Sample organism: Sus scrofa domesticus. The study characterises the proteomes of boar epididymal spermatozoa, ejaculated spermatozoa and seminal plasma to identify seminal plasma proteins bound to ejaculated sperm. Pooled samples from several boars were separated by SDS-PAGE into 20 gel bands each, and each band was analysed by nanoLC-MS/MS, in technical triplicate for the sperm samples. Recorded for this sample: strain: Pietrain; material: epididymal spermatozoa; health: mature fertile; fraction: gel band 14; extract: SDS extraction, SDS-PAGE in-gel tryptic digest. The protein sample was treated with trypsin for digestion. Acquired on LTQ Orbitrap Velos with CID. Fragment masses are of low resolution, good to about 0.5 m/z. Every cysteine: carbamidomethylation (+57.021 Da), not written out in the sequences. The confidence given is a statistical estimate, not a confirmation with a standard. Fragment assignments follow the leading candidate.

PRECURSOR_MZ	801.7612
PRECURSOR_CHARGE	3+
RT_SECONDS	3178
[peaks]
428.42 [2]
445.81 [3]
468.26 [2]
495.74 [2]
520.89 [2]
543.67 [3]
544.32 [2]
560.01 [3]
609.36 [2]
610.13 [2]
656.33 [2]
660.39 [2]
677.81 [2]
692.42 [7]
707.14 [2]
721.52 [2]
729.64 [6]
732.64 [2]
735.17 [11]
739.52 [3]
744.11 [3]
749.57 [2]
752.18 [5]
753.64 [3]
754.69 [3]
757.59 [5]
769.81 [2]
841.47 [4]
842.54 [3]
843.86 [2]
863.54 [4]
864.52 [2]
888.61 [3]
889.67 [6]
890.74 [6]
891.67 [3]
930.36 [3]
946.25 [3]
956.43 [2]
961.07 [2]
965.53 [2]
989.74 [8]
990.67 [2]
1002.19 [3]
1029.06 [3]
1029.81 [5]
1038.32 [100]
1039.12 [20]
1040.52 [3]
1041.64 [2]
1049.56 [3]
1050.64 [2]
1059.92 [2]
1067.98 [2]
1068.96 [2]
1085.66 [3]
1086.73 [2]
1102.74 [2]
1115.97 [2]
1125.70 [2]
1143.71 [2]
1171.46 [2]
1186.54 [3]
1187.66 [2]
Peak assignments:
y7: 841.47
y9: 1085.66
y19^2: 1038.32
y20^3: 735.17
b11: 1102.74
b10 or y18^2: 989.74
y9+i: 1086.73
Match: SLKPPVRPGGLDTPFSTTTEFR (prob. 90%)
Mods: none; Calculated mass: 2402.2594 Da; Error: +1.0 ppm; Bond coverage: 5 of 21; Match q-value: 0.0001; Observed mass: 2402.262 Da